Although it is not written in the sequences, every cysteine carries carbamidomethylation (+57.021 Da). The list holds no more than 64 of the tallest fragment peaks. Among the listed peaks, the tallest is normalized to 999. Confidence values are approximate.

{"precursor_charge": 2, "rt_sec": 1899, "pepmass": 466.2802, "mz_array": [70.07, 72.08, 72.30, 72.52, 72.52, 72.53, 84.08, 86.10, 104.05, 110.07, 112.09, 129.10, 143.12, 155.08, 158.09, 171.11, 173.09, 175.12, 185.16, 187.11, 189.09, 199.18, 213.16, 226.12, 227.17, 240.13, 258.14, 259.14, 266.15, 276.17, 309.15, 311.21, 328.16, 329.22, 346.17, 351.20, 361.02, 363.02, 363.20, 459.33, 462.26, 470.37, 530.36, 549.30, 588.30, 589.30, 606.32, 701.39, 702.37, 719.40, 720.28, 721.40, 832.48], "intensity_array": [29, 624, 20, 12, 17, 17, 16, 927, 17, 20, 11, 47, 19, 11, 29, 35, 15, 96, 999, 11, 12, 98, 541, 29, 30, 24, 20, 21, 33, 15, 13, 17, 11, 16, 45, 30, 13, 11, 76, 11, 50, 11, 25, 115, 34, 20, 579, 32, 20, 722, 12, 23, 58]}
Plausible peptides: {"VLLGSVSTR": "very strong"}
Error: -4.3 ppm
Share of listed intensity explained: 92%
Bonds covered: 8 of 8
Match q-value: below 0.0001
From protein: Putative Universal stress protein UspA (NITMOv2_3819, A0A0K2GH77)
Position in protein: 264-272
Species: Nitrospira moscoviensis
Assignments: 72.08 (immonium V) | 86.10 (immonium L/I) | 112.09 (immonium R-NH3) | 143.12 (int(LG-CO)) | 158.09 (y(1)-NH3) | 171.11 (int(LG)) | 175.12 (y(1)) | 185.16 (a(2)) | 187.11 (int(SV)) | 189.09 (int(ST)) | 199.18 (int(LL-CO)) | 213.16 (b(2)) | 227.17 (int(LL)) | 240.13 (int(LGS-H2O)) | 258.14 (int(LGS)) | 259.14 (y(2)-NH3) | 266.15 (y(5)-H2O++) | 276.17 (y(2)) | 346.17 (y(3)-NH3) | 351.20 (y(7)-H2O++) | 363.20 (y(3)) | 462.26 (y(4)) | 549.30 (y(5)) | 588.30 (y(6)-H2O) | 606.32 (y(6)) | 701.39 (y(7)-H2O) | 702.37 (y(7)-NH3) | 719.40 (y(7)) | 832.48 (y(8))

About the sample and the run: Biological source: Nitrospira moscoviensis. Digestion enzyme: trypsin. MS/MS acquired on Q Exactive.